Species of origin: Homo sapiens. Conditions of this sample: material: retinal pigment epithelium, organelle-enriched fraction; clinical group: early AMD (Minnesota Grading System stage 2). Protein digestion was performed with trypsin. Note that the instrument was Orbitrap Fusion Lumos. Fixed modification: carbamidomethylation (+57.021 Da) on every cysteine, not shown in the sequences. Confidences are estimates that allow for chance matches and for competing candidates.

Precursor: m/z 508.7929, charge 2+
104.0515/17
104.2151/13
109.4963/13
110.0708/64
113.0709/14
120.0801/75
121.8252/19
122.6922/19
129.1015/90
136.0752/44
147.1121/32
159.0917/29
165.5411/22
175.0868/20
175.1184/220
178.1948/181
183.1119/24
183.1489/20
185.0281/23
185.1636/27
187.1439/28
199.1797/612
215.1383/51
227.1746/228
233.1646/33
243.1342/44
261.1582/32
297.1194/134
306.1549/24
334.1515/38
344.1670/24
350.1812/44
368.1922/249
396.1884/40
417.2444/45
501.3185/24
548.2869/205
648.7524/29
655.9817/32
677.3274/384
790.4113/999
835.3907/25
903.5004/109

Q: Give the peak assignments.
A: 175.1184: y1 +R, 417.2444: y3 +LE, 548.2869: y4 +M, 677.3274: y5 +E, 790.4113: y6 +I, 903.5004: y7 +I, 227.1746: b2 +LI, 199.1797: a2, 215.1383: int(IE-CO), 243.1342: int(IE), 104.0515: immonium M

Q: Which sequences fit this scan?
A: LIIEMLER (prob. 99%)

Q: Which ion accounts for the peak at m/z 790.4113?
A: Peak m/z 790.4113 -> y6: the last 6 residues (IEMLER), charge 1+.

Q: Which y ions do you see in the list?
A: y1, y3, y4, y5, y6 and y7.